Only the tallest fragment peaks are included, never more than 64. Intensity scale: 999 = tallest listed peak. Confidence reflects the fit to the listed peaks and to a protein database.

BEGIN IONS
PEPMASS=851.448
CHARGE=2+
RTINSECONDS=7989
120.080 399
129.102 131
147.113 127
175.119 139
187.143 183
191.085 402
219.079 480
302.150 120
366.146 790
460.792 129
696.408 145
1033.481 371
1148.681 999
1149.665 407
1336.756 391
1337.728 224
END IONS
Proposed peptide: M[+15.9949]AFSTPEILHALLDK
ID confidence: fairly high
Could also be: none close
Share of listed intensity explained: 73%
Backbone bonds with an ion: 5 of 14
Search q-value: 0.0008
Neutral mass: 1700.881 Da
Stretches of unproven order: M1-A2, S4-T5, P6-L9, H10-D14
Peak annotations:
120.080: imm. F
129.102: y1-H2O
147.113: y1
191.085: a2
219.079: b2
302.150: b3-CH4SO
366.146: b3
696.408: y6
1148.681: y10
1336.756: y12

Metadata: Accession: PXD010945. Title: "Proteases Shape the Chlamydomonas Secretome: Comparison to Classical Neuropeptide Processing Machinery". organism=Chlamydomonas reinhardtii. The sample: material: soluble secretome of mating gametes; extract: SDS-PAGE gel slice, tryptic digest. The enzyme used for digestion was trypsin. Recorded on Orbitrap Fusion.